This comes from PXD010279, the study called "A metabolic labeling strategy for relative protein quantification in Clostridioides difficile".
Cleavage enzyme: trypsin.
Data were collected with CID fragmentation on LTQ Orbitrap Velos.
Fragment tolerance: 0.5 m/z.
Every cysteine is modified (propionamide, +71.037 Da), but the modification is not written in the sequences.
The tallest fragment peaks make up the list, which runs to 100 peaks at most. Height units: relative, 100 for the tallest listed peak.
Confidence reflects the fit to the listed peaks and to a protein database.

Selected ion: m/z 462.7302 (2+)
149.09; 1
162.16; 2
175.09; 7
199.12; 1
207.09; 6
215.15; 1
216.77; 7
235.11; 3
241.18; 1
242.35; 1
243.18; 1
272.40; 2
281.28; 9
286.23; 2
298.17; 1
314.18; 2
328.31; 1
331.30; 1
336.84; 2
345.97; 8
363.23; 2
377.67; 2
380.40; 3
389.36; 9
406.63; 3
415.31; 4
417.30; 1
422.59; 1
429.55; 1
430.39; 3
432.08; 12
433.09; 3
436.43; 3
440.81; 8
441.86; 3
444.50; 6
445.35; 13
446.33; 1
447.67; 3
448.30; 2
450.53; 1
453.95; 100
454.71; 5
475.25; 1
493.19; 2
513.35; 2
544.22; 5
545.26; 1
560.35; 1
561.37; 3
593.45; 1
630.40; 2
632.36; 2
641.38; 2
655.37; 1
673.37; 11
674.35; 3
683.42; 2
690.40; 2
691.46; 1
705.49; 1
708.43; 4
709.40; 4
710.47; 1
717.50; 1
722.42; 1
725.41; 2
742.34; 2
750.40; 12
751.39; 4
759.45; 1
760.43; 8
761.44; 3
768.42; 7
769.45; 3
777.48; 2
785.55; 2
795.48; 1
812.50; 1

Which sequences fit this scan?
FSEETRR [0.99]

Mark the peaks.
175.09 y1; 207.09 a2; 235.11 b2; 281.28 y4^2; 389.36 y6^2; 415.31 y3-NH3; 432.08 y3; 433.09 y3 13C; 453.95 prec-H2O^2; 493.19 b4; 544.22 y4-NH3; 545.26 y4-NH3 13C; 561.37 y4; 673.37 y5-NH3; 674.35 y5-NH3 13C; 750.40 b6; 751.39 b6 13C; 760.43 y6-NH3; 761.44 y6-NH3 13C

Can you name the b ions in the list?
b2, b4 and b6.

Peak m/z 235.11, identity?
What appears at m/z 235.11 is b2, namely the first 2 residues (FS), charge 1+.